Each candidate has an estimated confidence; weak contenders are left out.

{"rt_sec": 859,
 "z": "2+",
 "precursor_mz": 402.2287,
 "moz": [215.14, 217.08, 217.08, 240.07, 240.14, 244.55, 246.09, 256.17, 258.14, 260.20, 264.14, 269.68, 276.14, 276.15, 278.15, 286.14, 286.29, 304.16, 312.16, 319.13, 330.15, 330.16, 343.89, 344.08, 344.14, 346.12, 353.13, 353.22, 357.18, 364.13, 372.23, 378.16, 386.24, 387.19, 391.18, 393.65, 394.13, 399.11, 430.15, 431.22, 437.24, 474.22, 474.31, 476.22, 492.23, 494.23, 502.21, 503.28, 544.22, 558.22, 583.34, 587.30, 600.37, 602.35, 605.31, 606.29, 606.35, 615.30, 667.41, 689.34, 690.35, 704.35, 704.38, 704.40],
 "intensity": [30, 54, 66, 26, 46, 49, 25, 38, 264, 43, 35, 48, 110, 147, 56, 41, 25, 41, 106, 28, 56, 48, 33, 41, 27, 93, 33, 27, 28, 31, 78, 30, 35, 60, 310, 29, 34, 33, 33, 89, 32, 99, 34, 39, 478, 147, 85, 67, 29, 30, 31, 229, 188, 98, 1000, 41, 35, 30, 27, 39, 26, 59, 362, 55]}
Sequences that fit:
1. VVITDEK (prob. 99%)
Molecular formula: C35H62N8O13
Monoisotopic mass: 802.4436 Da
Mass error: -1.0 ppm
Explained intensity: 56%
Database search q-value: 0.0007
Measured neutral mass: 802.443 Da
Ion assignments: {"internal IT": 215.14, "y2-H2O": 258.14, "y2": 276.15, "internal ITD-H2O": 312.16, "internal ITD": 330.16, "internal TDE": 346.12, "y3": 391.18, "y4-H2O": 474.22, "y4": 492.23, "y5-H2O": 587.30, "y5": 605.31, "y6": 704.38}

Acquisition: The sample material stems from Caulobacter vibrioides NA1000. The sample: strain: NA1000; medium: PYE. Protease for the digest: trypsin. Run on timsTOF Pro.